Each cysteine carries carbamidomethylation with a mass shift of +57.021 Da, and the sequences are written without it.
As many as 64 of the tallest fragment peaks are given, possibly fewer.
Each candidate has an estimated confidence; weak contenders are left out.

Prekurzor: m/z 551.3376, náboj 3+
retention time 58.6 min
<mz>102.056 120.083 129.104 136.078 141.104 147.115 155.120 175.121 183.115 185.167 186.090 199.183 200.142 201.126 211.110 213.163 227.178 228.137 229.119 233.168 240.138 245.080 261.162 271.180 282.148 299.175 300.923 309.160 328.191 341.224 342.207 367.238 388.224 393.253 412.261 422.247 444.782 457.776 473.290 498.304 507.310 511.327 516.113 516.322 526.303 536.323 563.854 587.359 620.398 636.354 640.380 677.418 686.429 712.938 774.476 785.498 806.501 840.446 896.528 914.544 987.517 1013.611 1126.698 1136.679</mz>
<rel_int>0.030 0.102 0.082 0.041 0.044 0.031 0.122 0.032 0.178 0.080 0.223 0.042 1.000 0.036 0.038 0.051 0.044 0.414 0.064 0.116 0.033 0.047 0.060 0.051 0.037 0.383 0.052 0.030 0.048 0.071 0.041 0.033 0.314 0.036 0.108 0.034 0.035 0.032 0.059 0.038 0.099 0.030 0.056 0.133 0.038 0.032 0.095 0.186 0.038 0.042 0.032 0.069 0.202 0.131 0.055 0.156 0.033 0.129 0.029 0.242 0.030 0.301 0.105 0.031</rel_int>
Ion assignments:
147.115  y1
388.224  y4
516.322  y5
587.359  y6
686.429  y7
785.498  y8
393.253  y8^2
914.544  y9
457.776  y9^2
1013.611  y10
507.310  y10^2
1126.698  y11
563.854  y11^2
620.398  y12^2
677.418  y13^2
712.938  y14^2
228.137  b2
299.175  b3
526.303  b5
1136.679  b11
129.104  y1-H2O
896.528  y9-H2O
211.110  b2-NH3
282.148  b3-NH3
200.142  a2
271.180  a3
185.167  internal IV-CO
186.090  internal AN
199.183  internal II-CO
201.126  internal VE-CO
213.163  internal IV
227.178  internal II
229.119  internal VE
328.191  internal VEV
341.224  internal NII
342.207  internal IVE
412.261  internal LANI
102.056  Imm-E
Likeliest peptide: NLANIIVEVVAKPGSK
Certainty: 99%
Alternatives: n/a
Mods: none | Calculated monoisotopic mass: 1650.9669 Da | Matched intensity: 77% | Bond coverage: 12 of 15 | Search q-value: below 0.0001 | Neutral mass: 1650.991 Da

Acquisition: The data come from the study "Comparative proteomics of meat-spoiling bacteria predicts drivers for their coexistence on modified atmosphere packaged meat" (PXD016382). Sample conditions: material: bacterial cells; medium: meat simulation medium; time: exponential growth phase. Proteolysis: trypsin. Acquired on Q Exactive HF-X with HCD.